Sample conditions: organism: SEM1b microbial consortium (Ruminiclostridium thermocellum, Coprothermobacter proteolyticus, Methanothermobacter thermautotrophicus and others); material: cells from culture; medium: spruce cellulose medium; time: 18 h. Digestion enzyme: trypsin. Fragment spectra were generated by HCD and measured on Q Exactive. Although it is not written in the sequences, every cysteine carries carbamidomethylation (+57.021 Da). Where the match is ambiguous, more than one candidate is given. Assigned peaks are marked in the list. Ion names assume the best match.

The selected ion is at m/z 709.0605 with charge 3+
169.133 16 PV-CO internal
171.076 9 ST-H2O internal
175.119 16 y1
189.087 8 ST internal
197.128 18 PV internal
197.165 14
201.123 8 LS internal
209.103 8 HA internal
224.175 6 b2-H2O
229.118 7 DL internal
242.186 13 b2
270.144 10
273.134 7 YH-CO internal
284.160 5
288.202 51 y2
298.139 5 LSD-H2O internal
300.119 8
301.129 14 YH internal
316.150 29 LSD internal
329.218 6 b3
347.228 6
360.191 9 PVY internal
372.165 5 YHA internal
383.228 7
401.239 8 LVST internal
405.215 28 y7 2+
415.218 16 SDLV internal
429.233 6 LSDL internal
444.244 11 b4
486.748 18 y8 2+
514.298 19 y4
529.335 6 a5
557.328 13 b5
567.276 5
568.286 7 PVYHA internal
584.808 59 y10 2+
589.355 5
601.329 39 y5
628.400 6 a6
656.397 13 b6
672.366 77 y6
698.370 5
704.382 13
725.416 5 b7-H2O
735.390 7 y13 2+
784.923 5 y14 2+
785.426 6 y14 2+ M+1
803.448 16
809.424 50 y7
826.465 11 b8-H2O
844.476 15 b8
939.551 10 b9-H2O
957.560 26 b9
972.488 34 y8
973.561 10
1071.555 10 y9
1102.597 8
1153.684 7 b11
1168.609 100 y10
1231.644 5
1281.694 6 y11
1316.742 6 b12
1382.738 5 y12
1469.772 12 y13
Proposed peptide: KLSDLVSTIPVYHASPEIR (confidence 0.99)
PTMs: none
Chemical formula: C96H157N25O29
Monoisotopic mass: 2124.1579 Da
Source protein: Phosphomannomutase/phosphoglucomutase (PMM /PGM) (COPRO5265_0166, B5Y6Y9)
Position in protein: 355-373
Protein's organism: Coprothermobacter proteolyticus
Measured neutral mass: 2124.160 Da
Order not shown by the fragments: K1-L2, P16-E17